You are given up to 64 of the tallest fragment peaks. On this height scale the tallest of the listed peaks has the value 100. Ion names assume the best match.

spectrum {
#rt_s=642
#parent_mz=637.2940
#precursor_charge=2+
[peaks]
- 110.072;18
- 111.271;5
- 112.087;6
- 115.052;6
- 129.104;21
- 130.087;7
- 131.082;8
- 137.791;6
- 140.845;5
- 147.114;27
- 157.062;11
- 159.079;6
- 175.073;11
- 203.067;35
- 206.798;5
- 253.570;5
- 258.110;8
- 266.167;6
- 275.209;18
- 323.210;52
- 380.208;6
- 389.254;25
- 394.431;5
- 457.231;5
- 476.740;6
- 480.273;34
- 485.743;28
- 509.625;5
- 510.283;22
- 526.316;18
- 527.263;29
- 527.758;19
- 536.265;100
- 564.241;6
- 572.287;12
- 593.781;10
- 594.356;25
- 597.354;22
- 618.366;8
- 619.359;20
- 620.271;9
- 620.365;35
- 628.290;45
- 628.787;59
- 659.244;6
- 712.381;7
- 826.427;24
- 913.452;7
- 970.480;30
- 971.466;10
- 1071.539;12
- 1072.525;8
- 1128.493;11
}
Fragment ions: 147.114 y1+ | 275.209 y2+ | 389.254 y3+ | 526.316 y4+ | 597.354 y5+ | 712.381 y6+ | 826.427 y7+ | 913.452 y8+ | 457.231 y8++ | 970.480 y9+ | 485.743 y9++ | 1071.539 y10+ | 536.265 y10++ | 593.781 y11++ | 203.067 b2+ | 564.241 b11++ | 129.104 y1-H2O+ | 130.087 y1-NH3+ | 476.740 y9-H2O++ | 527.263 y10-H2O++ | 527.758 y10-NH3++ | 659.244 b7-H2O+ | 175.073 a2+ | 628.290 precursor-H2O++ | 628.787 precursor-NH3++ | 131.082 internal-TG-CO | 159.079 internal-TG | 380.208 internal-HNK | 110.072 H immonium
Call: SDTGSNDAHNKK
Estimated probability: 99%
Precursor error: +3.1 ppm
Explained intensity: 66%
Bond coverage: 11 of 11
From protein: Calpastatin (CAST, P20810)
Position in protein: 71-82

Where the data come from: The sample analysed here came from Homo sapiens. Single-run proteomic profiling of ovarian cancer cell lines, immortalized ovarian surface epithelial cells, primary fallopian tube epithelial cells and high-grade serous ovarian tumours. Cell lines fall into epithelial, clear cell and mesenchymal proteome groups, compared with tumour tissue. The sample: material: cell line; clinical group: cervical cancer; strain: ME180. How were the ions fragmented? By HCD.